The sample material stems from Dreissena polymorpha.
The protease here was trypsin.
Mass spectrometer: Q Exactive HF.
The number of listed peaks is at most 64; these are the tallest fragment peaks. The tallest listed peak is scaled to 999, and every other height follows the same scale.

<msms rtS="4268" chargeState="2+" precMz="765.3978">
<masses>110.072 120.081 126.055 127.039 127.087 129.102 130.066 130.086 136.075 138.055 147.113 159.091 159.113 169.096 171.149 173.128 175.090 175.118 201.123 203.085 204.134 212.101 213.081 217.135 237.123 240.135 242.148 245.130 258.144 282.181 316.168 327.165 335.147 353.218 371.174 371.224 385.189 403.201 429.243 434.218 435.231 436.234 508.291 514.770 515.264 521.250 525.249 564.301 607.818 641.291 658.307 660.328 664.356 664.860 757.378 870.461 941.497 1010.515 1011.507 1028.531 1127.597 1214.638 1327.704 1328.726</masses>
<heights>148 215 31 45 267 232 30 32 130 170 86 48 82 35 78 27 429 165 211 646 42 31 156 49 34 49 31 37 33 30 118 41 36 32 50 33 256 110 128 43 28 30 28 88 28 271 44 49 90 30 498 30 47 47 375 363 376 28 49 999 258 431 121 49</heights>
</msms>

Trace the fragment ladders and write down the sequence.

Neutral mass 1528.781 Da (precursor m/z 765.3978, 2+).

y ions: C-terminus first, starting mass water plus a proton (19.018):
y1 175.118: +156.100 = R
y2 335.147: +160.029 = C(+57.02)
y3 434.218: +99.071 = V
y4 521.250: +87.032 = S
y5 658.307: +137.057 = H
y6 757.378: +99.071 = V
y7 870.461: +113.083 = L/I
y8 941.497: +71.036 = A
y9 1028.531: +87.034 = S
y10 1127.597: +99.066 = V
y11 1214.638: +87.041 = S
y12 1327.704: +113.066 = L/I
Spacing between the final y ion and MH+: 202.08 = a gap consistent with A + M, or T + T

The b-ion series, read from the N-terminus, with a start of 1.007 (one proton):
b2 203.085: +202.078 = a gap consistent with A + M, or D + S, or T + T
b3 316.168: +113.083 = L/I
b4 403.201: +87.033 = S

Reading, N- to C-terminus: {202.078}LSVSALVHSVC[+57.0215]R (unresolved stretches are given as masses). L is written for L/I.

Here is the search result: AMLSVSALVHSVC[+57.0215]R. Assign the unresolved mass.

The gap of 202.078 is AM, calculated 202.078.
Its calculated mass is 1528.785 Da, and the precursor gives 1528.781.

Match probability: 99%
Identified fragments: 1028.53 (y9); 203.09 (b2); 658.31 (y5); 1214.64 (y11); 175.09 (a2); 941.50 (y8); 757.38 (y6); 870.46 (y7); 521.25 (y4); 1127.60 (y10); 385.19 (b4-H2O); 201.12 (internal LS); 175.12 (y1); 110.07 (Imm-H); 1327.70 (y12); 316.17 (b3); 403.20 (b4); 607.82 (y11++); 514.77 (y9++); 564.30 (y10++); 1011.51 (y9-NH3); 240.14 (internal VSA-H2O); 217.14 (internal ML-CO); 664.36 (y12++); 664.86 (y12++ 13C); 434.22 (y3); 245.13 (internal ML); 335.15 (y2); 258.14 (internal VSA); 1010.52 (y9-H2O); 173.13 (internal LS-CO)